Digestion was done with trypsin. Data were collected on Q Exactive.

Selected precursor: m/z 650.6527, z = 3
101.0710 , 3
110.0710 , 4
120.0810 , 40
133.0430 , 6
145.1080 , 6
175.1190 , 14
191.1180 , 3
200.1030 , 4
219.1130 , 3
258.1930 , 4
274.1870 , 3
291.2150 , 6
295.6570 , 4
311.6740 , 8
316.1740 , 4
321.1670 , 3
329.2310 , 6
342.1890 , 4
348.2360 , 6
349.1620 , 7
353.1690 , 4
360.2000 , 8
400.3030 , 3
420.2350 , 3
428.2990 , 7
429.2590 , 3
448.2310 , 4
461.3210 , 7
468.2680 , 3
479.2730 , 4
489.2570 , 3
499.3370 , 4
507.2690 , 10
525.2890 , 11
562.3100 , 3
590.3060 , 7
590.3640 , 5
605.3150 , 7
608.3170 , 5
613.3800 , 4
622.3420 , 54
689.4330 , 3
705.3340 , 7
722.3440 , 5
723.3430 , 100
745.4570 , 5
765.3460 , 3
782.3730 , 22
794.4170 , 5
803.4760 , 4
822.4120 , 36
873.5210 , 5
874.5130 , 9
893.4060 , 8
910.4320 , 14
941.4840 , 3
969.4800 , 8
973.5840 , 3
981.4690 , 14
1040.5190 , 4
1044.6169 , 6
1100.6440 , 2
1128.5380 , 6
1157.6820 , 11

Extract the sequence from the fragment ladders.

Precursor (3+) at m/z 650.6527: neutral mass 1948.936 Da.

From the C-terminus, the y series, with water plus one proton (19.018) as its origin:
y1 175.1190: +156.1012 = R
y2 274.1870: +99.0680 = V
y4 468.2680: +194.0810 = a gap that may be G + H (this step gives no order)
y5 525.2890: +57.0210 = G
y6 622.3420: +97.0530 = P
y7 782.3730: +160.0310 = C(+57.02)
y8 910.4320: +128.0590 = Q
y9 981.4690: +71.0370 = A
y10 1128.5380: +147.0690 = F
From: last y ion; to: whole peptide (MH+); difference: 821.41 = an unresolved gap

From a start of one proton (1.007), the b ions read from the N-terminal end:
b ion 360.2000: +359.1927 = a gap that may be N + T, or Q + S, after taking off the terminal +144.10 (this step gives no order)
b ion 507.2690: +147.0690 = F
b ion 608.3170: +101.0480 = T
b ion 723.3430: +115.0260 = D
b ion 822.4120: +99.0690 = V
b ion 969.4800: +147.0680 = F
b ion 1040.5190: +71.0390 = A

Partial sequence: <359.1927>FTDVFAQC(+57.02)PG<194.0810>VR.

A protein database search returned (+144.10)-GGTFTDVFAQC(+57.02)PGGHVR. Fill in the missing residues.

(+144.10)-GGT weighs 359.193, for the gap of 359.1927.
GH weighs 194.080, for the gap of 194.0810.
Its calculated mass is 1948.934 Da, and the precursor gives 1948.936.

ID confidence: 0.99
Fragment annotation:
Imm-Q 101.0710
Imm-H 110.0710
Imm-F 120.0810
Imm-C(cam) 133.0430
whole tag 145.1080
y1 175.1190
internal FA-CO 191.1180
internal AQ 200.1030
internal FA 219.1130
y2 274.1870
y6++ 311.6740
b3-H2O 342.1890
internal PGGH 349.1620
b3 360.2000
internal PGGHV 448.2310
y4 468.2680
a4 479.2730
b4-H2O 489.2570
b4 507.2690
y5 525.2890
b5-H2O 590.3060
y6-NH3 605.3150
b5 608.3170
y6 622.3420
b6-H2O 705.3340
y13++ 722.3440
b6 723.3430
y7-NH3 765.3460
y7 782.3730
a7 794.4170
b7 822.4120
y8-NH3 893.4060
y8 910.4320
a8 941.4840
b8 969.4800
y9 981.4690
b9 1040.5190
y10 1128.5380